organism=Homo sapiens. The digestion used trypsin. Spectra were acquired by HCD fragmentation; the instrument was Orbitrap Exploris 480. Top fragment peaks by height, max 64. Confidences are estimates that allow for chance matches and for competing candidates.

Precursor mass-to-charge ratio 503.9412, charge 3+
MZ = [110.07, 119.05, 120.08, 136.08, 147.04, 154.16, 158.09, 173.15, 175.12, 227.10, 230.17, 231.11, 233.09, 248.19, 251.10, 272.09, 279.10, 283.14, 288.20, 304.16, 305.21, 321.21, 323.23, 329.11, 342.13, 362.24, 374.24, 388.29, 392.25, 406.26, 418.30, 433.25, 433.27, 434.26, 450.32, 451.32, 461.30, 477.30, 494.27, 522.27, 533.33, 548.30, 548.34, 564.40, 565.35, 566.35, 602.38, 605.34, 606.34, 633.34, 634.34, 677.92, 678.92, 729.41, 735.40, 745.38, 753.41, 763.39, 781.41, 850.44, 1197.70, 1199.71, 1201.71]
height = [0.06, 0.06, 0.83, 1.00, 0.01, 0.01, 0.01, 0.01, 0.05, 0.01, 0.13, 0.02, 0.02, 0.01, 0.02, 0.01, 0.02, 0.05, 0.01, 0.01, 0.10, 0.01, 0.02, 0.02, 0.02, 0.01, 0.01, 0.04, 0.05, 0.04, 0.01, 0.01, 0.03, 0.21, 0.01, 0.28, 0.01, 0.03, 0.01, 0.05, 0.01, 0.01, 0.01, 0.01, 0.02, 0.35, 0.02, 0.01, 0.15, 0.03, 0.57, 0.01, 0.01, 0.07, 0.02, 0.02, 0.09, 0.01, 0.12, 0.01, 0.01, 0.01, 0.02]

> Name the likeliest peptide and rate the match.
  (tmtpro)-EAEFYDK(tmtpro), high

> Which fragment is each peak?
451.32: y1
566.35: y2
729.41: y3
434.26: b1
634.34: b3
781.41: b4
548.34: y2-H2O
763.39: b4-H2O
406.26: a1
477.30: a2
606.34: a3
753.41: a4
251.10: int YD-CO
279.10: int YD
120.08: F immonium
136.08: Y immonium
305.21: intact tag

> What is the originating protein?
Zinc finger FYVE domain-containing protein 21 (ZFYVE21, Q9BQ24), residues 106 to 112.

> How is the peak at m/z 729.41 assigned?
m/z: 729.41 | Ion: y3 | Description: the last 3 residues (YDK), charge 1+

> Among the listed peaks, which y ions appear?
y1, y2 and y3.